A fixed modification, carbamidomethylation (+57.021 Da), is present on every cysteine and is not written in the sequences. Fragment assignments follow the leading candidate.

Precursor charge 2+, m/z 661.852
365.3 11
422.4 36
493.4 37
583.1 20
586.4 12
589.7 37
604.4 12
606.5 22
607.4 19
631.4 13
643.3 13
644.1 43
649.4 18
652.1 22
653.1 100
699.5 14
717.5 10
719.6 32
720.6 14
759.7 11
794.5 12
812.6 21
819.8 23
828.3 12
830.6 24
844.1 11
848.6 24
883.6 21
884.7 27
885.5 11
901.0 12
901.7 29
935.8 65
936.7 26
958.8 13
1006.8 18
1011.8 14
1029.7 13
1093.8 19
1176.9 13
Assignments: 365.3 (y3 +AFK) | 422.4 (y4 +G) | 493.4 (y5 +A) | 606.5 (y6 +L) | 719.6 (y7 +I) | 848.6 (y8 +E) | 935.8 (y9 +S) | 1006.8 (y10 +A) | 1093.8 (y11 +S) | 583.1 (y12++ +A) | 604.4 (b7) | 717.5 (b8 +I) | 830.6 (b9 +L) | 901.7 (b10 +A) | 1029.7 (b12 +GA) | 586.4 (b7-H2O) | 699.5 (b8-H2O) | 812.6 (b9-H2O) | 883.6 (b10-H2O) | 653.1 (precursor-H2O++) | 720.6 (y7 iso1) | 936.7 (y9 iso1)
Suggested sequence: GTASASEILAGAFK
How sure: 0.99
PTMs: none; Chemical formula: C58H95N15O20; Intensity explained: 64%; Cleavages seen: 11 of 13; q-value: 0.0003

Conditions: The sample was obtained from Selaginella moellendorffii. The sample: run type: fraction series; material: green tissue; extract: native protein extract, size exclusion chromatography; fraction: SEC fraction 30. Digestion protease: trypsin. Acquired on Orbitrap Fusion Lumos. Low-resolution MS/MS; allow 0.5 m/z on fragment masses.